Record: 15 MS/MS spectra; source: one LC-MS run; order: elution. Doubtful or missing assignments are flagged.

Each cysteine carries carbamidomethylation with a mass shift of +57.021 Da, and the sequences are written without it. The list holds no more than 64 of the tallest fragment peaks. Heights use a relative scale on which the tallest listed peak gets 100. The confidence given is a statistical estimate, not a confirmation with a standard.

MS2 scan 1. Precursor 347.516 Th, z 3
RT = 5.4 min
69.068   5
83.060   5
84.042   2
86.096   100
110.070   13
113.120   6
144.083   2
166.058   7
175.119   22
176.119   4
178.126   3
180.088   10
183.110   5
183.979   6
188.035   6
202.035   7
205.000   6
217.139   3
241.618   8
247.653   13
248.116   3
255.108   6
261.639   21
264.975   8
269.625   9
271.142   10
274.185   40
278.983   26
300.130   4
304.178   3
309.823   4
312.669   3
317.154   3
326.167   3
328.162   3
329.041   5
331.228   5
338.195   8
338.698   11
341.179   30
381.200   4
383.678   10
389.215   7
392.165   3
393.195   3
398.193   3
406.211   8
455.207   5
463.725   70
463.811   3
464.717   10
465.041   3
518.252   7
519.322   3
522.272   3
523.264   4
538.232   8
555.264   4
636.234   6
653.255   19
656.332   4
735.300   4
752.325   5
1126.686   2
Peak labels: 86.096: L/I immonium, 110.070: H immonium, 175.119: y1, 261.639: b4++, 271.142: y6+++, 274.185: y2, 317.154: b5-H2O++, 326.167: b5++, 328.162: y5++, 341.179: parent-H2O+++, 383.678: b6++, 389.215: y3, 406.211: y6++, 455.207: y7-NH3++, 463.725: y7++, 518.252: y4, 522.272: b4, 538.232: internal-DRHE
Candidate sequences: {"IDRHEDVR with an M+1 precursor": "very high"}
Elemental formula: C42H70N16O15

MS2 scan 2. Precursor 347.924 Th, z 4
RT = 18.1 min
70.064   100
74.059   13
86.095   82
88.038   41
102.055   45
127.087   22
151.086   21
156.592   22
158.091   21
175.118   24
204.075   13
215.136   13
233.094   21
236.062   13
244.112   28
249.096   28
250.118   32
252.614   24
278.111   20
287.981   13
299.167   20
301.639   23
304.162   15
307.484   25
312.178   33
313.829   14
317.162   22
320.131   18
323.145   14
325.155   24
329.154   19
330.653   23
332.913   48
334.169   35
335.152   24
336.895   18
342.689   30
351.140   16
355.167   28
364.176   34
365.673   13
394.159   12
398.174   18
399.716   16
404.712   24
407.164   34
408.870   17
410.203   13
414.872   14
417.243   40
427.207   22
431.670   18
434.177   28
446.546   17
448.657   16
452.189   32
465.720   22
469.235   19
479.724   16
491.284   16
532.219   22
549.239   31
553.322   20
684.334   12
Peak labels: 70.064: P immonium, 86.095: L/I immonium, 88.038: D immonium, 102.055: a1, 156.592: y2++, 158.091: y1-NH3, 175.118: y1, 249.096: b2-H2O, 312.178: y2, 320.131: b3-H2O, 323.145: internal-HAN, 355.167: y5-H2O++, 364.176: y5++, 427.207: y3, 434.177: b4-H2O, 452.189: b4, 532.219: b5-NH3, 549.239: b5
Candidate sequences: {"EHANPLEK(+43.01)DHR": "high"}
Elemental formula: C57H89N21O20

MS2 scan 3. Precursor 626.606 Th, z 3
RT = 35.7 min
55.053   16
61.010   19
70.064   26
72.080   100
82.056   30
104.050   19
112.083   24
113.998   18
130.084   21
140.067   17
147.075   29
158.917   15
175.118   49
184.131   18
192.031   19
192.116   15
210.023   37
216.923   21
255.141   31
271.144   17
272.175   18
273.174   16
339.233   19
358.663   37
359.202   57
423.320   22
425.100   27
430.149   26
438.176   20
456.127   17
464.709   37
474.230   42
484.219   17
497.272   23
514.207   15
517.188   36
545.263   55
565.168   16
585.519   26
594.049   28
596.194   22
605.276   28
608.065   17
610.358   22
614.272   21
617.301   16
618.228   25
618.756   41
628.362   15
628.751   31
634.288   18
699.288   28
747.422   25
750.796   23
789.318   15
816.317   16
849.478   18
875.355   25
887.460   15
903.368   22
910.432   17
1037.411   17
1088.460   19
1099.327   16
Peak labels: 70.064: P immonium, 72.080: V immonium, 104.050: M immonium, 175.118: y1, 255.141: y2-NH3, 272.175: y2, 359.202: y3, 438.176: b8++, 474.230: y4, 514.207: b5, 545.263: y5, 750.796: b14-H2O++, 875.355: b8, 903.368: y8, 1088.460: b10
Candidate sequences: {"AGM(+15.99)THVMMVNDEADSPR with an M+1 precursor": "low", "AGMTHVMM(+15.99)VNDEADSPR with an M+1 precursor": "very low", "AGMTHVM(+15.99)MVNDEADSPR with an M+1 precursor": "very low"}
The site of the modification is ambiguous.

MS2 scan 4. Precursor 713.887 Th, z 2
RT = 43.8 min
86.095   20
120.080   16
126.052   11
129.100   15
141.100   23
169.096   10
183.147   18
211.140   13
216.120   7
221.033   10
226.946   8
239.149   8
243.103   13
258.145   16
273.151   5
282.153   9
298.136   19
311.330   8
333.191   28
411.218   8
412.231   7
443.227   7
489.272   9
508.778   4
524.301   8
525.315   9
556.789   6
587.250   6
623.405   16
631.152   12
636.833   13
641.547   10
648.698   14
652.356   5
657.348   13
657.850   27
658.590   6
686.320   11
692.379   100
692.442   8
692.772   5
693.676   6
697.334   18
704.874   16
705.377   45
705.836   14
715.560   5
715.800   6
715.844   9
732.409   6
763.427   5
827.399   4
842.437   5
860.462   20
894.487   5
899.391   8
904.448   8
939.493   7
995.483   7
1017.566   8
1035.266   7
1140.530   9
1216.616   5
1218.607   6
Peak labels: 86.095: L/I immonium, 183.147: a2, 211.140: b2, 298.136: internal-PAE, 333.191: y3, 411.218: b4, 412.231: b7++, 443.227: y8-H2O++, 489.272: y5, 508.778: y9++, 524.301: b5, 652.356: b6, 657.348: y12++, 704.874: parent-H2O++, 705.377: parent-NH3++, 995.483: b9, 1216.616: y11
Candidate sequences: {"LPAEIQK(+43.01)DGVSAR": "low"}

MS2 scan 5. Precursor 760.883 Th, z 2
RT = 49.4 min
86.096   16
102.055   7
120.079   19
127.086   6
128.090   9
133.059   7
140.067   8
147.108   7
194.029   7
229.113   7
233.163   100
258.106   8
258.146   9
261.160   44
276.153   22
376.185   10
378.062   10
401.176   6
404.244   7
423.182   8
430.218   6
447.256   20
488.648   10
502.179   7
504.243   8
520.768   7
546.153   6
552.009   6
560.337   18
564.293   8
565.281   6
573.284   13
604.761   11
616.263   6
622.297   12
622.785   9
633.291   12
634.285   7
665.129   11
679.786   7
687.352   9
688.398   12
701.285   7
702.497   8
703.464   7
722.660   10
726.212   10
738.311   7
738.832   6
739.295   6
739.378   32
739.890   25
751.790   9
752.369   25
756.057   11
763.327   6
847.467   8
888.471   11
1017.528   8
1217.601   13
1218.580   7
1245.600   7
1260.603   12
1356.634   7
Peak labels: 86.096: L/I immonium, 102.055: E immonium, 120.079: F immonium, 233.163: a2, 258.106: internal-QE, 258.146: y2-H2O, 261.160: b2, 276.153: y2, 376.185: b3, 447.256: y3, 502.179: internal-DQEE, 504.243: b4, 560.337: y4, 564.293: y9-H2O++, 573.284: y9++, 616.263: b5-NH3, 622.297: y10-NH3++, 633.291: b5, 687.352: y11++, 688.398: y5, 752.369: parent-NH3++, 888.471: y7, 1017.528: y8, 1245.600: b10, 1260.603: y10, 1356.634: b11-H2O
Candidate sequences: {"FLDQEEAQLK(+43.01)EK": "high"}
Elemental formula: C66H105N17O24

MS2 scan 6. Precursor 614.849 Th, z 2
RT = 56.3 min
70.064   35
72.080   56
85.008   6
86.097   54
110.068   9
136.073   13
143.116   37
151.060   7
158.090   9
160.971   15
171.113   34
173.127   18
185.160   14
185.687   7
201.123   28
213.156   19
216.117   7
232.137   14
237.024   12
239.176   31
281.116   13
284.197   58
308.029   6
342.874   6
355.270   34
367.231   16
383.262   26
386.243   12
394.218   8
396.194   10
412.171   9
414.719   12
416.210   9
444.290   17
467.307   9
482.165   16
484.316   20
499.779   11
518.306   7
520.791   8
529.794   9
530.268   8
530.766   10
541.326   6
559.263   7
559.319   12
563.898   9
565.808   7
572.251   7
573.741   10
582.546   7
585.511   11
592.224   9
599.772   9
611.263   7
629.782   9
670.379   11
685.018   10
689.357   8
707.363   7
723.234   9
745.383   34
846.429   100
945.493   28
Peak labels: 72.080: V immonium, 86.097: L/I immonium, 143.116: a2, 158.090: y1-NH3, 171.113: b2, 173.127: internal-VT-CO, 201.123: internal-VT, 284.197: b3, 355.270: a4, 383.262: b4, 414.719: y8-H2O++, 444.290: y4, 484.316: b5, 520.791: y10-H2O++, 529.794: y10++, 541.326: b6, 559.319: y5, 670.379: b7, 745.383: y7, 846.429: y8, 945.493: y9
Candidate sequences: {"VALVTGEN(+0.98)GVLR": "very high"}
Elemental formula: C53H93N15O18

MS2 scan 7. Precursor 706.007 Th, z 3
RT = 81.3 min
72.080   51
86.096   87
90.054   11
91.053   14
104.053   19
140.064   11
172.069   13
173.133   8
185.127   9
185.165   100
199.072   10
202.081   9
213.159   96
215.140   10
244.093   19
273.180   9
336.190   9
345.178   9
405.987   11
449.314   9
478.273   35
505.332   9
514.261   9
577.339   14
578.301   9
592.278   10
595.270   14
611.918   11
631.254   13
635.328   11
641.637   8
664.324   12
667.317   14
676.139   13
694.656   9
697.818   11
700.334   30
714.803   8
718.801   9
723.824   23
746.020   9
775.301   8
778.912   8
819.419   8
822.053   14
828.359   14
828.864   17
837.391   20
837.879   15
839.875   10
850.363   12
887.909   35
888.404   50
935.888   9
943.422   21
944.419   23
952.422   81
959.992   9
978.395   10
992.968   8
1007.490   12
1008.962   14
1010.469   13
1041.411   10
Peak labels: 72.080: V immonium, 86.096: L/I immonium, 104.053: M immonium, 172.069: internal-NG, 185.165: a2, 213.159: b2, 478.273: y4, 577.339: y5, 700.334: parent-NH3+++, 714.803: y13-H2O++, 723.824: y13++, 828.359: y15-H2O++, 828.864: y15-NH3++, 837.391: y15++, 887.909: y16++, 888.404: y16++ 13C, 943.422: y17-H2O++, 952.422: y17++, 1007.490: b9, 1008.962: y18++
Candidate sequences: {"VLETNLSVEMDNGDVGVFR + a sodium ion in place of a proton (+21.982 Da) (site open)": "very low"}

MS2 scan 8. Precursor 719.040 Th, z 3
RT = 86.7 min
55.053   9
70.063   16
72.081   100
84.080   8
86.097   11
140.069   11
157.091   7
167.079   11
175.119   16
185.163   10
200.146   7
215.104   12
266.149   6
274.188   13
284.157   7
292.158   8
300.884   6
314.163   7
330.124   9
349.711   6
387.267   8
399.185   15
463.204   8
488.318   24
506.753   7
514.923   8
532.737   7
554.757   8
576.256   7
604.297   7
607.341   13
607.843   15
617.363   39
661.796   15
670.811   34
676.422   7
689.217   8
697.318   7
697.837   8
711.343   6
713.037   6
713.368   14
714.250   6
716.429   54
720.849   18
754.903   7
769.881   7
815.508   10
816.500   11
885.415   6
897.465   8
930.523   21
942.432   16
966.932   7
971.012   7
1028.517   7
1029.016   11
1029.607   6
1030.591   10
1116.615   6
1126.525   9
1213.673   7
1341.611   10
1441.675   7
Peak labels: 70.063: P immonium, 72.081: V immonium, 86.097: L/I immonium, 175.119: y1, 215.104: b2, 274.188: y2, 330.124: b3, 349.711: y6-H2O++, 387.267: y3, 399.185: internal-PSVD, 463.204: b9-NH3++, 488.318: y4, 554.757: b11-H2O++, 576.256: b5, 604.297: b12-H2O++, 607.341: y11++, 607.843: y11++ 13C, 617.363: y5, 661.796: b13-H2O++, 670.811: b13++, 711.343: b14-H2O++, 713.037: parent-H2O+++, 713.368: parent-NH3+++, 716.429: y6, 754.903: y14++, 769.881: b15++, 815.508: y7, 930.523: y8, 942.432: b9, 971.012: y18++, 1028.517: y19++, 1029.016: y19++ 13C, 1029.607: y9, 1116.615: y10, 1126.525: b11, 1213.673: y11
Candidate sequences: {"VN(+0.98)DFVAHGTPSVDVVETLVR": "very high"}
Elemental formula: C95H151N25O32

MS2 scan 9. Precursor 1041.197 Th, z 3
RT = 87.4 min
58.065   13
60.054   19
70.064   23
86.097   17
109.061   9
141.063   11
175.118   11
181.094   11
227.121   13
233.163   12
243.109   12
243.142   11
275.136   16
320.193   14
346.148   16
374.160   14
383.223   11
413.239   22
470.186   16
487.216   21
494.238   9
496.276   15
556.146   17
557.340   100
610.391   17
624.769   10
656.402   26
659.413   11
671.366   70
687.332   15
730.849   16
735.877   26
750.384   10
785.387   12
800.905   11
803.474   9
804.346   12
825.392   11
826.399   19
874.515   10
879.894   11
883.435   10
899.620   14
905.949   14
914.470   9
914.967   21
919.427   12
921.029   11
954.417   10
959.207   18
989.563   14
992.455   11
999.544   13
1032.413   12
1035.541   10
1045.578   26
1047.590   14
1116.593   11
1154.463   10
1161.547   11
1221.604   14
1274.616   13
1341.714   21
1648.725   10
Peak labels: 70.064: P immonium, 86.097: L/I immonium, 175.118: y1, 243.109: internal-AGGG, 320.193: y6-NH3++, 413.239: b4, 496.276: b5-H2O, 557.340: y5, 656.402: y6, 671.366: y14++, 803.474: y7, 826.399: b8-H2O, 874.515: y8, 905.949: y19-NH3++, 914.470: y19++, 914.967: y19++ 13C, 1045.578: y11, 1161.547: b11-H2O, 1274.616: b12-H2O, 1341.714: y14
Candidate sequences: {"EAVLTQSDFTSIGTAQEPQAGGGAFVPVSVR with an M+2 precursor": "high"}
Elemental formula: C136H215N37O47

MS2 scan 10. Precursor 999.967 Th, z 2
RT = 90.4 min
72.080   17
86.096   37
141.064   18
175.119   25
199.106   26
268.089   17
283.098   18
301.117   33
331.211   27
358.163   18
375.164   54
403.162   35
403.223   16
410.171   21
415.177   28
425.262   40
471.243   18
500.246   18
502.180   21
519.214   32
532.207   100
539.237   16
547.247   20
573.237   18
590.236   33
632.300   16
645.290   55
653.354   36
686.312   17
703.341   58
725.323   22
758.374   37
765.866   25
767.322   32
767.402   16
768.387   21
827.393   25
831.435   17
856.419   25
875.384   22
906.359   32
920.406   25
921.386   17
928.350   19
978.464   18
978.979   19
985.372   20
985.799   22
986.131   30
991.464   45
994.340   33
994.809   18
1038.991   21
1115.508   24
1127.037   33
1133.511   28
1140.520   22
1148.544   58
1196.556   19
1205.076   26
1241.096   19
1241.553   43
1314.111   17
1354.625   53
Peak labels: 86.096: L/I immonium, 175.119: y1, 358.163: internal-DIE, 403.162: b3, 425.262: y3, 471.243: internal-DIEI, 502.180: internal-EEEN, 532.207: b4, 645.290: b5, 653.354: y5, 758.374: b6, 767.402: y6, 827.393: b7-H2O, 1241.553: y10
Candidate sequences: {"(+43.01)-MDIEIISEEENPMLHR": "high"}
Elemental formula: C83H135N23O30S2

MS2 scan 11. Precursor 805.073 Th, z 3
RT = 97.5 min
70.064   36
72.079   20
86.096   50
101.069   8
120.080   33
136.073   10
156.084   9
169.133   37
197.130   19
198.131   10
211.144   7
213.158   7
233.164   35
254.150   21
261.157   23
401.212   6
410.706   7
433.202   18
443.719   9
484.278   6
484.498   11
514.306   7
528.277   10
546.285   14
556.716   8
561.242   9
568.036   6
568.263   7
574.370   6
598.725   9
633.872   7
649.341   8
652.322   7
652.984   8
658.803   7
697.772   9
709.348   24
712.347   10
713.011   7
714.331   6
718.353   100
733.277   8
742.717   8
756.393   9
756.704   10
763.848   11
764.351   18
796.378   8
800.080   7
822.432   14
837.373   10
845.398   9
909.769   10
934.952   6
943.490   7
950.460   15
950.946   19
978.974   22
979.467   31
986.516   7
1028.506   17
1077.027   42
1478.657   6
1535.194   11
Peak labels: 70.064: P immonium, 72.079: V immonium, 86.096: L/I immonium, 120.080: F immonium, 136.073: Y immonium, 169.133: internal-PV-CO, 197.130: internal-PV, 211.144: internal-LP, 233.164: a2, 254.150: internal-PVG, 261.157: b2, 433.202: y4, 514.306: b5, 528.277: y5-H2O, 546.285: y5, 709.348: y6, 718.353: y19+++, 763.848: y13++, 764.351: y13++ 13C, 822.432: y7, 845.398: y14++, 950.460: y16++, 978.974: y17++, 979.467: y17++ 13C, 1028.506: y18++, 1077.027: y19++
Candidate sequences: {"FLPVGPIYPDNDQLIYIGNDK + a sodium ion in place of a proton (+21.982 Da) (site open)": "high"}

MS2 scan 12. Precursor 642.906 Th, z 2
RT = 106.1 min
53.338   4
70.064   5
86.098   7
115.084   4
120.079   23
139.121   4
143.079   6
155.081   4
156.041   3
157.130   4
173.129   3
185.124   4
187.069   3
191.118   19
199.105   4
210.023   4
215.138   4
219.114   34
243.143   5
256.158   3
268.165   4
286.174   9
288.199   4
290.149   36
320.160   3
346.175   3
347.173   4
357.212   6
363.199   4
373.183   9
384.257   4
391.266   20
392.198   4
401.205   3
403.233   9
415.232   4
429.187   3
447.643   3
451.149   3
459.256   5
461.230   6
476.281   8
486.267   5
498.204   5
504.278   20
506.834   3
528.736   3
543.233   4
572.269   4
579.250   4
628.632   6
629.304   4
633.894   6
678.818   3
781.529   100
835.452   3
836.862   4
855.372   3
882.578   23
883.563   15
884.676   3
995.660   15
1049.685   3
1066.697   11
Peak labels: 70.064: P immonium, 86.098: L/I immonium, 120.079: F immonium, 155.081: internal-PG, 191.118: a2, 215.138: internal-LT, 219.114: b2, 268.165: internal-PGI, 286.174: internal-ALT, 288.199: y2, 290.149: b3, 384.257: y3-NH3, 391.266: y7++, 403.233: b4, 486.267: b5-H2O, 504.278: b5, 633.894: parent-H2O++, 781.529: y7, 882.578: y8, 995.660: y9, 1049.685: y10-NH3, 1066.697: y10
Candidate sequences: {"AFALTPGILLLR": "high"}
Elemental formula: C62H105N15O14

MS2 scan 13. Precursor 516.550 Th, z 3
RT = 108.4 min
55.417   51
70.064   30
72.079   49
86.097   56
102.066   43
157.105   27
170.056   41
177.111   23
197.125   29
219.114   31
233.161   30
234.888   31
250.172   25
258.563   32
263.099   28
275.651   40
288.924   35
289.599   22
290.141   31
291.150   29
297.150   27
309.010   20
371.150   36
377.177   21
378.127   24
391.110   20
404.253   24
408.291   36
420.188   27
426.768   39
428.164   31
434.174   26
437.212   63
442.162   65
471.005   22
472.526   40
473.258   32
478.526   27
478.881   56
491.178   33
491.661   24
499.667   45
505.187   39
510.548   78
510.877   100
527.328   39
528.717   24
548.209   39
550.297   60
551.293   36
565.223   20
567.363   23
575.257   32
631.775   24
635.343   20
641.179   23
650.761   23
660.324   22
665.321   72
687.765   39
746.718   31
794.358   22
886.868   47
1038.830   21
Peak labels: 70.064: P immonium, 86.097: L/I immonium, 157.105: y1-H2O, 219.114: y3++, 275.651: y4++, 290.141: y2, 420.188: y3-NH3, 437.212: y3, 510.548: parent-H2O+++, 510.877: parent-NH3+++, 550.297: y4, 641.179: b5, 665.321: y5, 794.358: y6
Candidate sequences: {"NPFDEIEDLFDR with a calcium ion in place of two protons (+37.947 Da); the site is not settled": "high"}

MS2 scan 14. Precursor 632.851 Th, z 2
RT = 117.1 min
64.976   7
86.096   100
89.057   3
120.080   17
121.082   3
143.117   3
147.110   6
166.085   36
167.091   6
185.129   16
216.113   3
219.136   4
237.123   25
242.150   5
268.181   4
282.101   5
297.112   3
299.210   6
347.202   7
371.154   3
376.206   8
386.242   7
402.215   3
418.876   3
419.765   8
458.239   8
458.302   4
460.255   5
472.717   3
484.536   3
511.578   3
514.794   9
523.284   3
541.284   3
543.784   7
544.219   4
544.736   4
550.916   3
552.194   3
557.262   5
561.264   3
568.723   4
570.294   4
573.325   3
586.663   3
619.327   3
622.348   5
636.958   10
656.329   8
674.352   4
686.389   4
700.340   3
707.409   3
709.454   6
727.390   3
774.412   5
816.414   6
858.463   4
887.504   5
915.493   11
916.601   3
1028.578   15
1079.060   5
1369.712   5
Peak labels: 86.096: L/I immonium, 120.080: F immonium, 121.082: F immonium 13C, 143.117: a2, 166.085: y1, 185.129: internal-LA, 237.123: y2, 242.150: internal-AGI, 674.352: b7, 887.504: a10, 915.493: b10, 1028.578: b11
Candidate sequences: {"VAGFLADAGILAF": "moderate"}

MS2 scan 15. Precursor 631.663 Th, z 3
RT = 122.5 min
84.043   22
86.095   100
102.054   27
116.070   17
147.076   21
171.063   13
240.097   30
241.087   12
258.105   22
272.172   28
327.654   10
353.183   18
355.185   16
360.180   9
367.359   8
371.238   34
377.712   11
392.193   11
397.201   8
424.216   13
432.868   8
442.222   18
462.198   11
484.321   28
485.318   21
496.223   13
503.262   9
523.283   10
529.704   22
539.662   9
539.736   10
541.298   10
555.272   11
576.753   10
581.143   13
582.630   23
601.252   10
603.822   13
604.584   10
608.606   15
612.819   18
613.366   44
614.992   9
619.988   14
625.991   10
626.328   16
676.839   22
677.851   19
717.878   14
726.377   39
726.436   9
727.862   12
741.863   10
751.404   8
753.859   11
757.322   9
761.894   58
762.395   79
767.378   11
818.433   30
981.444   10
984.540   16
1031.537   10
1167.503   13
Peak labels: 84.043: E-H2O immonium, 86.095: L/I immonium, 102.054: a1, 240.097: b2-H2O, 241.087: b2-NH3, 258.105: b2, 272.172: y2, 353.183: b3-H2O, 371.238: y3, 424.216: b4-H2O, 442.222: b4, 484.321: y4, 503.262: y9++, 523.283: b5-H2O, 541.298: b5, 613.366: y5, 625.991: parent-NH3+++, 626.328: parent-NH3+++ 13C, 676.839: y12++, 717.878: y13-NH3++, 726.377: y13++, 726.436: y6, 761.894: y14++, 762.395: y14++ 13C, 818.433: y15++, 1167.503: b11
Candidate sequences: {"EQLAVEAFADALELVPR + a sodium ion in place of a proton (+21.982 Da) (site open)": "high"}

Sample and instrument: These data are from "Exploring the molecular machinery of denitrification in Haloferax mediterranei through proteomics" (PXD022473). The material is from Haloferax mediterranei ATCC 33500. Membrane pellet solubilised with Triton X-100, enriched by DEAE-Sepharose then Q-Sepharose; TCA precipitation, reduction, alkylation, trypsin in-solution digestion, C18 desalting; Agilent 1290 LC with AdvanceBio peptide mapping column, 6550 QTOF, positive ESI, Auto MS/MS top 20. Experimental condition: strain: R-4 (ATCC 33500); material: membrane fraction (detergent micelles); genotype: wild type; treatment: anaerobic with 50 mM nitrate (denitrifying); time: 6 days anaerobic incubation; medium: 20% salt water with 0.5% yeast extract; extract: Triton X-100 solubilised membrane proteins; method: reversed-phase peptide LC, positive ESI QTOF, Auto MS/MS. Protease: trypsin. The data were collected using CID fragmentation.